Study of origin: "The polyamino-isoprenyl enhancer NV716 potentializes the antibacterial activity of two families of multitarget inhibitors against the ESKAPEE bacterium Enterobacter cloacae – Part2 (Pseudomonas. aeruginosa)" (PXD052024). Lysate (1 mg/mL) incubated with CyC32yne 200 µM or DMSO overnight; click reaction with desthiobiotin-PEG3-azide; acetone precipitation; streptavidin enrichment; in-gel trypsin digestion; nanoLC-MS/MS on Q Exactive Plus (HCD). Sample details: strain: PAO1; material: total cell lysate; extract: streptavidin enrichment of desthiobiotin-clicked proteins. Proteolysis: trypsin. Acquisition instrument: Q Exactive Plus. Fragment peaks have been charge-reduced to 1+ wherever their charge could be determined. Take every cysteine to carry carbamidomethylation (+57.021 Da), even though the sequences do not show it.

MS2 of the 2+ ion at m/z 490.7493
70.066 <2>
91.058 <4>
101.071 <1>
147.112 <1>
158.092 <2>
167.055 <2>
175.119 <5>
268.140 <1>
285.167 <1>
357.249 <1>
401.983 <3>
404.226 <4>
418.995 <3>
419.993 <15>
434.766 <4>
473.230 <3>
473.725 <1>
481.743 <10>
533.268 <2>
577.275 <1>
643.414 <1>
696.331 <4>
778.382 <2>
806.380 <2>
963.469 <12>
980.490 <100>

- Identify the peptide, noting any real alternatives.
  QRYEASAR (confident)

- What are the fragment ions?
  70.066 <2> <?>
91.058 <4> <?>
101.071 <1> <a1>
147.112 <1> <?>
158.092 <2> <y1-NH3>
167.055 <2> <?>
175.119 <5> <y1>
268.140 <1> <b2-NH3>
285.167 <1> <b2>
357.249 <1> <?>
401.983 <3> <?>
404.226 <4> <y4>
418.995 <3> <?>
419.993 <15> <?>
434.766 <4> <?>
473.230 <3> <?>
473.725 <1> <?>
481.743 <10> <parent-H2O^2>
533.268 <2> <y5>
577.275 <1> <b4>
643.414 <1> <?>
696.331 <4> <y6>
778.382 <2> <a7>
806.380 <2> <b7>
963.469 <12> <?>
980.490 <100> <parent>

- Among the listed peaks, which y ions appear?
  y1, y4, y5 and y6.

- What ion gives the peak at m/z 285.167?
  m/z 285.167 is due to b2, that is, the first 2 residues (QR), charge 1+.

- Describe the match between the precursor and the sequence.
  By calculation the m/z is 490.7490, which means an error of +0.5 ppm.

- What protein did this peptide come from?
  Trigger factor (tig, Q9I2U2), residues 56 to 63.